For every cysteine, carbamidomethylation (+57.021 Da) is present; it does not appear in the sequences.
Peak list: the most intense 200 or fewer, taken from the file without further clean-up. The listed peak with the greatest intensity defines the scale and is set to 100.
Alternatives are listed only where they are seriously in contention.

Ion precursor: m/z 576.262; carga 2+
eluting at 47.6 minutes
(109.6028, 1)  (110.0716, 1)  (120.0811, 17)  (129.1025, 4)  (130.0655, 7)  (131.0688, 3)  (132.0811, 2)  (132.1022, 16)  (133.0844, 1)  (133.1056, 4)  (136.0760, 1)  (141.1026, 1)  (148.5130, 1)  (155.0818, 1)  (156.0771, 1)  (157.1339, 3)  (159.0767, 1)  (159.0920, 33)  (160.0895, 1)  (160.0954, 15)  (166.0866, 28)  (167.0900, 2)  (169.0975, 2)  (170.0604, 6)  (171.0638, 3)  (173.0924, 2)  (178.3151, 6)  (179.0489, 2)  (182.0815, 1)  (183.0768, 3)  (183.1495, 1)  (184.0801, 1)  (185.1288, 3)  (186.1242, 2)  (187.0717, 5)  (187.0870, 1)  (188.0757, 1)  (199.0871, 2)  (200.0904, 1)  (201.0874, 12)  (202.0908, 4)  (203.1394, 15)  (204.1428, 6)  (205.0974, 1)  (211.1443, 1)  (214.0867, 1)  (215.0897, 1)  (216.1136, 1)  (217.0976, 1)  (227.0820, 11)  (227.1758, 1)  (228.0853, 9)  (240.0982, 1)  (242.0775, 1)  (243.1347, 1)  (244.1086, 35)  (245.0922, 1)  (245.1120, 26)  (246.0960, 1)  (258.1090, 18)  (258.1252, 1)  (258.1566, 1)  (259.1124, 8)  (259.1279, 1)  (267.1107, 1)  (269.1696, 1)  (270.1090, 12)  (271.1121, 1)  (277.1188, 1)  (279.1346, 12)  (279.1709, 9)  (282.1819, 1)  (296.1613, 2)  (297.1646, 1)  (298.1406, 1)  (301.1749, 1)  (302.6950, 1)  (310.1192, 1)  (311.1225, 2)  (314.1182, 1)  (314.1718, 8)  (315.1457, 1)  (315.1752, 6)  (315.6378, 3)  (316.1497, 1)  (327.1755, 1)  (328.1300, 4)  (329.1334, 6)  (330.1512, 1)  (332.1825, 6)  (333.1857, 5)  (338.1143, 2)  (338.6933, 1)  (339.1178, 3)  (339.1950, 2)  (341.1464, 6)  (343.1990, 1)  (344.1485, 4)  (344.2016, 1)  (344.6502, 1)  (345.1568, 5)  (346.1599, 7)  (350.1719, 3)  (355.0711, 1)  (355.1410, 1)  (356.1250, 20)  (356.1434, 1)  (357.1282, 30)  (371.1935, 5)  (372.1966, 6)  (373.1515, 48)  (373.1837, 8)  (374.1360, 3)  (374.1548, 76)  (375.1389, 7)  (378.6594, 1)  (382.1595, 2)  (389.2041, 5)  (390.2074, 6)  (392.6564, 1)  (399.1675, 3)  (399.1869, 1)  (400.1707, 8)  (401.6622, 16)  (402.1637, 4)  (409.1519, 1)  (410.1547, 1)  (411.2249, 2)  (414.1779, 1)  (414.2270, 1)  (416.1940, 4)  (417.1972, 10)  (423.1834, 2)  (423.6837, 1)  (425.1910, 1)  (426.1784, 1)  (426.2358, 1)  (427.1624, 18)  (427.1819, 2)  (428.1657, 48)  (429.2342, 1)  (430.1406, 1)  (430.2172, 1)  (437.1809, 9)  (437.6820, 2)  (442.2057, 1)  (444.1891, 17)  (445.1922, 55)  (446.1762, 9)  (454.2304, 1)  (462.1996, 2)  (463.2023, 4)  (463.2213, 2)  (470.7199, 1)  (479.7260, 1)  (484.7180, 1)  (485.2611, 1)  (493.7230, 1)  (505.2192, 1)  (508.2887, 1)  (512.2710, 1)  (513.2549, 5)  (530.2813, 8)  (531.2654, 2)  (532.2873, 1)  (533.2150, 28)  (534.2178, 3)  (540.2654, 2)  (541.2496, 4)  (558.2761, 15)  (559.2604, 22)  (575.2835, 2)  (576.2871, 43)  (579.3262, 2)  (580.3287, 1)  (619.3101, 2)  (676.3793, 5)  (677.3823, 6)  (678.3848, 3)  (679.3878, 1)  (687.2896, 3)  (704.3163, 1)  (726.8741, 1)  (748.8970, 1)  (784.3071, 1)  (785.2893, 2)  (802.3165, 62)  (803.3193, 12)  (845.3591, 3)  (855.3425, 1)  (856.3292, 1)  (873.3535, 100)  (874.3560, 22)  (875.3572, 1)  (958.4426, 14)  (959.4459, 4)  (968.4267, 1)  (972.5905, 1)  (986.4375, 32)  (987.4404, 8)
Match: RTDCPGDALF (firm)
Modified residues: only the fixed ones
Elemental formula: C48H74N14O17S
Calculated mass: 1150.5077 Da
Cleavages seen: 8 of 9
Neutral mass: 1150.509 Da
Termini: one end was not made by the enzyme
Stretches of unproven order: R1-T2
Assignments: 120.08 Imm-F, 166.09 y1, 167.09 y1 iso1, 258.16 b2, 270.11 internal-PGD, 271.11 internal-PGD iso1, 279.17 y2, 315.64 b5++, 341.15 internal-PGDA, 344.15 b6++, 344.65 b6++ iso1, 373.18 b3, 392.66 b7-H2O++, 401.66 b7++, 402.16 b7++ iso1, 430.14 internal-DCPG, 437.18 b8++, 437.68 b8++ iso1, 454.23 internal-PGDAL, 484.72 b9-H2O++, 493.72 b9++, 505.22 a4, 533.22 b4, 534.22 b4 iso1, 619.31 y6, 687.29 b6, 784.31 b7-H2O, 785.29 b7-NH3, 802.32 b7, 803.32 b7 iso1, 845.36 a8, 855.34 b8-H2O, 856.33 b8-NH3, 873.35 b8, 874.36 b8 iso1, 875.36 b8 iso2, 958.44 a9, 959.45 a9 iso1, 968.43 b9-H2O, 986.44 b9, 987.44 b9 iso1

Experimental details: This one is from Homo sapiens. Sample details: method: Orbitrap Fusion Lumos, chymotrypsin digest, EThcD. Digestion enzyme: chymotrypsin. Dissociation method: HCD.